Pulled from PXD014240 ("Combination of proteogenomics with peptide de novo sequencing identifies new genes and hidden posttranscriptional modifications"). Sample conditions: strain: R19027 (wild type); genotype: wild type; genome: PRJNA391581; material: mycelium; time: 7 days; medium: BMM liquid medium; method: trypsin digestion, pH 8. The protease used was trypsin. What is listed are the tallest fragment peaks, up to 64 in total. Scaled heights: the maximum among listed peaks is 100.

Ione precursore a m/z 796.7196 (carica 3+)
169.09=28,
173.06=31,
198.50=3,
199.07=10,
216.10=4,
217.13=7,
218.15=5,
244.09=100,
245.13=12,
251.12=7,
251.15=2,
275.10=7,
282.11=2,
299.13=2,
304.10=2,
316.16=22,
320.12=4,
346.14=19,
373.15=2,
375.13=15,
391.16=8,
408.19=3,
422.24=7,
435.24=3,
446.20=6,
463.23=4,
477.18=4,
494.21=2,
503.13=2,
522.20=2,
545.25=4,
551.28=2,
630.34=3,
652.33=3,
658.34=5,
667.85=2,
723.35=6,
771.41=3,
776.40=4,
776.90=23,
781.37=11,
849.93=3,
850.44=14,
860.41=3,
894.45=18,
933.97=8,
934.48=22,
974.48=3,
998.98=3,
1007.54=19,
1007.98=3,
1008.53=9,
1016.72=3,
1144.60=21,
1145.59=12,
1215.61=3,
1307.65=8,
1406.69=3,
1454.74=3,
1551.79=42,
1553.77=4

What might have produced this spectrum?
* DGAMFPAFPFYHLIETEGFAK [0.99]

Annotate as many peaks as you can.
* 218.15 = y2
* 422.24 = y4
* 551.28 = y5
* 652.33 = y6
* 781.37 = y7
* 894.45 = y8
* 1007.54 = y9
* 1144.60 = y10
* 1307.65 = y11
* 1454.74 = y12
* 1551.79 = y13
* 776.40 = y13++
* 849.93 = y14++
* 933.97 = y16++
* 173.06 = b2
* 244.09 = b3
* 375.13 = b4
* 522.20 = b5
* 998.98 = y17-NH3++
* 216.10 = a3
* 494.21 = a5
* 217.13 = internal FP-CO
* 245.13 = internal FP
* 251.15 = internal HL
* 316.16 = internal FPA
* 408.19 = internal PFY
* 463.23 = internal FPAF
* 545.25 = internal PFYH
* 723.35 = internal PAFPFY
* 771.41 = internal PFYHLI

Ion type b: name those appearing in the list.
b2, b3, b4 and b5.

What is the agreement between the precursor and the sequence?
The expected m/z is 796.7172, making the error +3.1 ppm.

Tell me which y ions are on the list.
y2, y4, y5, y6, y7, y8, y9, y10, y11, y12, y13, y14 and y16.

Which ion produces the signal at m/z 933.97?
For m/z 933.97, the assignment is y16++: the last 16 residues (PAFPFYHLIETEGFAK), charge 2+.